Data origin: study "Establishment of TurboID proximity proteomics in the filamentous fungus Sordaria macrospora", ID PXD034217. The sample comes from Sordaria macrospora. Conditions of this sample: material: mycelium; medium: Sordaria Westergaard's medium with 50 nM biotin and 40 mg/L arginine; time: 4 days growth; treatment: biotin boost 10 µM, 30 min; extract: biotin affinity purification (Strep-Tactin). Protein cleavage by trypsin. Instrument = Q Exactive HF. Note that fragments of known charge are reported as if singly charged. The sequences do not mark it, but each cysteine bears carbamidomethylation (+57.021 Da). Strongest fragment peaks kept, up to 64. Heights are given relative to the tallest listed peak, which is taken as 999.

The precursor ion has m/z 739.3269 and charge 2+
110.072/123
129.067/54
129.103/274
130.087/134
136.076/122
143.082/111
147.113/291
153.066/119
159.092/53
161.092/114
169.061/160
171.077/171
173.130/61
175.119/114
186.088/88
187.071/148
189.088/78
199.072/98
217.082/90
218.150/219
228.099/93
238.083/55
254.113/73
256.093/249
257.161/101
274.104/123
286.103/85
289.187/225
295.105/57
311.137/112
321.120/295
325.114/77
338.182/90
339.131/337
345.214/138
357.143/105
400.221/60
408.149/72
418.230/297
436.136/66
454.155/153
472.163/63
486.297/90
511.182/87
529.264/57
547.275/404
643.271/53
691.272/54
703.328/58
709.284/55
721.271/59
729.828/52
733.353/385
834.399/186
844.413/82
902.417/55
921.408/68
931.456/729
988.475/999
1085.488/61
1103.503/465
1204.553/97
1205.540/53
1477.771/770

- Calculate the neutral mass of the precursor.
  M = (m/z − 1.00728) × 2 = 1476.639 Da.

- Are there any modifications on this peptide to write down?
  The answer is no.

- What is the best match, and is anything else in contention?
  EGSTDGPTWEEAAK, very strong

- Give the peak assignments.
  y1-H2O 129.103, y1-NH3 130.087, int. AA 143.082, y1 147.113, imm. W 159.092, int. ST-CO 161.092, b2-H2O 169.061, int. ST-H2O 171.077, b2 187.071, int. ST 189.088, int. TD-H2O 199.072, int. TD 217.082, y2 218.150, b3-H2O 256.093, b3 274.104, y3 289.187, b4-H2O 357.143, y4-H2O 400.221, y4 418.230, y5-H2O 529.264, y5 547.275, int. PTWEE 643.271, y6 733.353, y7 834.399, y8 931.456, y9 988.475, y10-H2O 1085.488, y10 1103.503, y11 1204.553

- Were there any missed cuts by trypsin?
  The peptide contains none.

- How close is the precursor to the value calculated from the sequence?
  With a calculated m/z of 739.3257, the error comes to +1.6 ppm.